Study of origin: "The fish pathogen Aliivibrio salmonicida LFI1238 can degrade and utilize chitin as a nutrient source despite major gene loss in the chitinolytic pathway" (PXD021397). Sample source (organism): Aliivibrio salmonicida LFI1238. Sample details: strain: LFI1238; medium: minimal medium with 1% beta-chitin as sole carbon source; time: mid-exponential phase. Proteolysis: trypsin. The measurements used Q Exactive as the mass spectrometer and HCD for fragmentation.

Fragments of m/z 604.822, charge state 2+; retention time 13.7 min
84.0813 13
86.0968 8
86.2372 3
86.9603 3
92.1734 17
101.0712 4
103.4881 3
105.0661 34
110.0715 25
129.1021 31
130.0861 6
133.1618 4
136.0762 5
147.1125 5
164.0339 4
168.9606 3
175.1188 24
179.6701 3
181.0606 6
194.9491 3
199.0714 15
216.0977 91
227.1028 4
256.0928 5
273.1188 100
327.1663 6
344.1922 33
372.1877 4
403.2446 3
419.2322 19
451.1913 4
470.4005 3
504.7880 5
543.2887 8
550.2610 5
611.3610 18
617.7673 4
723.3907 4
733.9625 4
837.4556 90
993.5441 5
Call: SQGVPESHVIR (confidence 99%)
Modifications: none; Molecular formula: C51H85N17O17; Monoisotopic mass: 1207.6309 Da; Bond coverage: 5 of 10; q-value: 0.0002; From protein: Oligopeptide transport system permease protein B (oppA, B6EH49); Measured neutral mass: 1207.629 Da; Residues whose order the peaks leave open: S1-Q2, P5-E6, S7-I10
Fragment ions: 86.0968 -> Imm-L/I, 101.0712 -> Imm-Q, 110.0715 -> Imm-H, 175.1188 -> y1, 199.0714 -> b2-NH3, 216.0977 -> b2, 227.1028 -> internal-PE, 256.0928 -> b3-NH3, 273.1188 -> b3, 344.1922 -> a4, 372.1877 -> b4, 419.2322 -> y7++, 451.1913 -> internal-PESH, 550.2610 -> internal-PESHV, 611.3610 -> y5, 837.4556 -> y7, 993.5441 -> y9